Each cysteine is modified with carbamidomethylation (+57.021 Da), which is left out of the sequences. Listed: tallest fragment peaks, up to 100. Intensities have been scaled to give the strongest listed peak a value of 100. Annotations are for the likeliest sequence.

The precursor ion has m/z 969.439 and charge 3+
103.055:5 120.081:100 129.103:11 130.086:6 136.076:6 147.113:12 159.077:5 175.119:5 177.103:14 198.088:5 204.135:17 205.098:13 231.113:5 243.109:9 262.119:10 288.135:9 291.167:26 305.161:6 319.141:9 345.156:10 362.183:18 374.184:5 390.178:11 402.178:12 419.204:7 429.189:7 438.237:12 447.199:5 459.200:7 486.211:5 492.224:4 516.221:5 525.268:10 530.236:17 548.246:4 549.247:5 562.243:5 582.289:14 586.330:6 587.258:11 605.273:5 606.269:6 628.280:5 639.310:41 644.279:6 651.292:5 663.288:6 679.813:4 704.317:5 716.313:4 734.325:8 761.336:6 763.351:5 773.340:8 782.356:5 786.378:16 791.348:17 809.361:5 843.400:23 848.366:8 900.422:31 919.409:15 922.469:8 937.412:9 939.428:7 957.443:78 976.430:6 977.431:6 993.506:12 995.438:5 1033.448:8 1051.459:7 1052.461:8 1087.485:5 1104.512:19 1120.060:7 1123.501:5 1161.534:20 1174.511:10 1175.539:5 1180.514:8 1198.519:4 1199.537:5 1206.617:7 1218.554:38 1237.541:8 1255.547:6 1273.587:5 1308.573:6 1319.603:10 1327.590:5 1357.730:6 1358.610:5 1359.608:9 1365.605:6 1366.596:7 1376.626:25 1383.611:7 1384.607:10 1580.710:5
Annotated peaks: 147.113 y1; 204.135 y2; 291.167 y3; 438.237 y4; 525.268 y5; 582.289 y6; 639.310 y7; 786.378 y8; 843.400 y9; 900.422 y10; 957.443 y11; 1104.512 y12; 1161.534 y13; 1218.554 y14; 1319.603 y15; 1376.626 y16; 1580.710 y18; 243.109 b4; 390.178 b5; 447.199 b6; 548.246 b7; 605.273 b8; 809.361 b10; 937.412 b12; 1051.459 b14; 1198.519 b15; 1255.547 b16; 1383.611 b18; 129.103 y1-H2O; 130.086 y1-NH3; 939.428 y11-H2O; 1087.485 y12-NH3; 1358.610 y16-H2O; 1359.608 y16-NH3; 679.813 y16-H2O++; 429.189 b6-H2O; 530.236 b7-H2O; 587.258 b8-H2O; 644.279 b9-H2O; 791.348 b10-H2O; 848.366 b11-H2O; 919.409 b12-H2O; 976.430 b13-H2O; 1033.448 b14-H2O; 1180.514 b15-H2O; 1237.541 b16-H2O; 1308.573 b17-H2O; 1365.605 b18-H2O; 362.183 a5; 419.204 a6; 159.077 internal GT; 177.103 internal GF-CO; 205.098 internal GF; 262.119 internal GGF; 319.141 internal GGFG; 120.081 Imm-F; 977.431 b13-H2O M+1; 1052.461 b14 M+1; 1384.607 b18 M+1
Call: GAGGFGTGGFGAGGFGAGFGTGGFGGGFGGSFSGK, near certain
Modified residues: none | Calculated mass: 2905.2845 Da | Backbone bonds with an ion: 28 of 34 | Measured neutral mass: 2905.295 Da

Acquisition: The sample was prepared from Homo sapiens. Recorded for this sample: material: stimulated saliva; extract: LysC and trypsin digest; method: nano-LC C18 reversed phase, Q Exactive HF, top12 DDA HCD. Fragmentation = HCD.